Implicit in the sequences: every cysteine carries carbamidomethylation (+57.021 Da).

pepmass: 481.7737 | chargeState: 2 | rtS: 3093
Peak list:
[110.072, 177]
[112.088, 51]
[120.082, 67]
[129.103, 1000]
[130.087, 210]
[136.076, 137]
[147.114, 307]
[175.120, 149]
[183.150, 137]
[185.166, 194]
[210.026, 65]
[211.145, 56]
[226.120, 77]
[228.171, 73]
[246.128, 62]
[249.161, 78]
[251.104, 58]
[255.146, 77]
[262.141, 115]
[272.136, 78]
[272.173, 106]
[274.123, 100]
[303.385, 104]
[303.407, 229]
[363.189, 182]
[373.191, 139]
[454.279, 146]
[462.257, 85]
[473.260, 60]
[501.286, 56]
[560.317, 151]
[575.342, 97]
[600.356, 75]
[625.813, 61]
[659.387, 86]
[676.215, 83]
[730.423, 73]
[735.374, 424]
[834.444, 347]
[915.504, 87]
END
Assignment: KVCLVTDK
How sure: 0.99
Modifications: only the fixed ones | Elemental formula: C41H75N11O13S | Precursor error: +6.4 ppm | Explained intensity: 55% | Cleavages seen: 7 of 7 | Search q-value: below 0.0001 | Stretches of unproven order: none
Ions assigned: 147.114 [y1]; 262.141 [y2]; 363.189 [y3]; 462.257 [y4]; 575.342 [y5]; 735.374 [y6]; 834.444 [y7]; 228.171 [b2]; 501.286 [b4]; 600.356 [b5]; 129.103 [y1-H2O]; 130.087 [y1-NH3]; 211.145 [b2-NH3]; 473.260 [precursor-NH3++]; 373.191 [int VCL]

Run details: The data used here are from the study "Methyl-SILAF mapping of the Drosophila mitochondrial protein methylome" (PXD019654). Sample source (organism): Drosophila melanogaster. The protease here was trypsin. The spectra were recorded with HCD fragmentation.